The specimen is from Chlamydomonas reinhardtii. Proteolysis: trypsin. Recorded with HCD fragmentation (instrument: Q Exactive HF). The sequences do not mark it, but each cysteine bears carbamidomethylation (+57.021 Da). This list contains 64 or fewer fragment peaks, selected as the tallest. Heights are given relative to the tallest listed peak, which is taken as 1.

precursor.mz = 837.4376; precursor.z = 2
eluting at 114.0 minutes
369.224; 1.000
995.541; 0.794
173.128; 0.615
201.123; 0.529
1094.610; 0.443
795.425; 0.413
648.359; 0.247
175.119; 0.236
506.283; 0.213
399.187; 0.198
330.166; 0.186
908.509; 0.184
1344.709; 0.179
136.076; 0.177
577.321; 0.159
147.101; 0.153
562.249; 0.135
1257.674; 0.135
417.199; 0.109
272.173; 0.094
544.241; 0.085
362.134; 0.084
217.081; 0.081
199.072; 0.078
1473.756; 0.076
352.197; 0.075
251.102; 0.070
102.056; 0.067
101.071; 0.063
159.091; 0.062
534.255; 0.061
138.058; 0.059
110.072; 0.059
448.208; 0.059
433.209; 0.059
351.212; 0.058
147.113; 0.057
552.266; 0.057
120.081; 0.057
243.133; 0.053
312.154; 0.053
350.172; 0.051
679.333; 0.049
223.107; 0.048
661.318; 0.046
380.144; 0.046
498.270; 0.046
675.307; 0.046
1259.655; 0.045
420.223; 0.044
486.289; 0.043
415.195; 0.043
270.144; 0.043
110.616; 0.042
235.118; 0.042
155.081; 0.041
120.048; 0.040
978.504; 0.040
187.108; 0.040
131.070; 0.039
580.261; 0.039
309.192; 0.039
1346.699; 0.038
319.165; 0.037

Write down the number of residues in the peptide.
Residues: 15.

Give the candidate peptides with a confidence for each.
SLESYVSLFAAHPPR
Estimated probability: 0.99

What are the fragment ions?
{"y1 +R": 175.119, "y2 +P": 272.173, "y3 +P": 369.224, "y4 +H": 506.283, "y5 +A": 577.321, "y6 +A": 648.359, "y7 +F": 795.425, "y8 +L": 908.509, "y9 +S": 995.541, "y9²⁺": 498.270, "y10 +V": 1094.610, "y11 +Y": 1257.674, "y12 +S": 1344.709, "y13 +E": 1473.756, "b2 +SL": 201.123, "b3 +E": 330.166, "b4 +S": 417.199, "b5 +Y": 580.261, "b6 +V": 679.333, "y3-H2O": 351.212, "y3-NH3": 352.197, "b3-H2O": 312.154, "b4-H2O": 399.187, "b5-H2O": 562.249, "b6-H2O": 661.318, "a2": 173.128, "a5": 552.266, "int(VS)": 187.108, "int(ES-H2O)": 199.072, "int(ES)": 217.081, "int(SY-CO)": 223.107, "int(HP)": 235.118, "int(LE)": 243.133, "int(SY)": 251.102, "int(SYV)": 350.172, "int(ESY-H2O)": 362.134, "int(ESY)": 380.144, "imm. E": 102.056, "imm. H": 110.072, "imm. F": 120.081, "imm. Y": 136.076}